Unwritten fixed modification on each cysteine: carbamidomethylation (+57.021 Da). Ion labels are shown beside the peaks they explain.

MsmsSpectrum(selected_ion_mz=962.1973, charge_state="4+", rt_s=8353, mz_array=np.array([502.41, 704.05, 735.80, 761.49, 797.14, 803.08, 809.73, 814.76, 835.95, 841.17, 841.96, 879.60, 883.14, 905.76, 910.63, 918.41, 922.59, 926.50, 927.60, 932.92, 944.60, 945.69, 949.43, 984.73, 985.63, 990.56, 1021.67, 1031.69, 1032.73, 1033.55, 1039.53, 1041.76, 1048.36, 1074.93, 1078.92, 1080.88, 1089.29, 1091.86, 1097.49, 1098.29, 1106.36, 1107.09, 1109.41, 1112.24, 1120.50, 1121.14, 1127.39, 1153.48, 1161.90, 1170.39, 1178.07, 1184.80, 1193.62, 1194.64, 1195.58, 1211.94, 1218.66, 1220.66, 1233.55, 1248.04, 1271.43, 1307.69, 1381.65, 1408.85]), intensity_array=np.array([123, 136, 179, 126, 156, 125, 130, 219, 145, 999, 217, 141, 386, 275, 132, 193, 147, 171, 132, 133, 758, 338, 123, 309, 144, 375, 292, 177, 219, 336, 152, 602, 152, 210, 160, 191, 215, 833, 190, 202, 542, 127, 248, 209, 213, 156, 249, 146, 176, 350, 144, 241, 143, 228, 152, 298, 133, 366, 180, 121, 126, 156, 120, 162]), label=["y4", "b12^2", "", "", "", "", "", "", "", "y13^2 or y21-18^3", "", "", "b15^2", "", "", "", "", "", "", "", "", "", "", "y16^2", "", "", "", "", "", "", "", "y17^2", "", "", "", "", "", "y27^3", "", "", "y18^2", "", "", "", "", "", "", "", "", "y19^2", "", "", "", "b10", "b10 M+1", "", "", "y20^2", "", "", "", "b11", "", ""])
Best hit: DKSELTDIEYIVTQENGTEPPFMNEYWNHFAK (0.90)
Explained intensity: 34%; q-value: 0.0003; Protein: Peptide methionine sulfoxide reductase MsrB (msrB, A6QGX4); Position in protein: 5-36; Measured neutral mass: 3844.760 Da

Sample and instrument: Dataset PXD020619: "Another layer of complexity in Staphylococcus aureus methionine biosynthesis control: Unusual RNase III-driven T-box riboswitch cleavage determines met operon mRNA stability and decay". The sample was obtained from Staphylococcus aureus subsp. aureus str. Newman. Protein cleavage by trypsin. Dissociation method: CID. Expect fragment mass errors of up to 0.5 m/z.